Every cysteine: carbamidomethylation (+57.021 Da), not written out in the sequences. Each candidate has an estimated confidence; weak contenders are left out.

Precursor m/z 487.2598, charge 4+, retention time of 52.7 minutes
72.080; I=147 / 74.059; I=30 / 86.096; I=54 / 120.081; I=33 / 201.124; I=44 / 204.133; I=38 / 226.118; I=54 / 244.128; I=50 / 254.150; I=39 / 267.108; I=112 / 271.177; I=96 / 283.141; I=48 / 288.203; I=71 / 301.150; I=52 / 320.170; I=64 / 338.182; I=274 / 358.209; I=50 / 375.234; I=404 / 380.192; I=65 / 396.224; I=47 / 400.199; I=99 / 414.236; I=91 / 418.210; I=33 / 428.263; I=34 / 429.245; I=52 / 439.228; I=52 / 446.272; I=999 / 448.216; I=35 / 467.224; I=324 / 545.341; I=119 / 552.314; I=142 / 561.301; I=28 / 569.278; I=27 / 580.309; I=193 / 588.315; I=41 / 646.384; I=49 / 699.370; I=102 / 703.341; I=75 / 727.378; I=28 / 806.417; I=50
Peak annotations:
imm. V: 72.08
imm. T: 74.06
imm. L/I: 86.10
imm. F: 120.08
b2: 201.12
int DK: 244.13
int HE: 267.11
y2-NH3: 271.18
y2: 288.20
int GDK: 301.15
b3-H2O: 320.17
b3: 338.18
y3-NH3: 358.21
y3: 375.23
int LHE: 380.19
int GDKL: 414.24
y4-H2O: 428.26
y4-NH3: 429.25
a4: 439.23
y4: 446.27
int FGDK: 448.22
b4: 467.22
y5: 545.34
a5: 552.31
b5: 580.31
y6: 646.38
b6: 727.38
y7: 806.42
Match: SLHELFGDKLCTVASLR [99%]
Calculated monoisotopic mass: 1945.0091 Da; Cleavages seen: 11 of 16; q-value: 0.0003; Protein match: Albumin (ALB, A0ABI7XGQ1); Position in protein: 89-105; Organism: Felis catus; Observed mass: 1945.010 Da; Order taken from the database: S1-L2, G7-L10, L16-R17

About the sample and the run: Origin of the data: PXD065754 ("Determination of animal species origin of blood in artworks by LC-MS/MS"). Sample details: extract: tryptic peptide digest. Enzymatic digestion was performed using trypsin. Instrument of acquisition: timsTOF HT.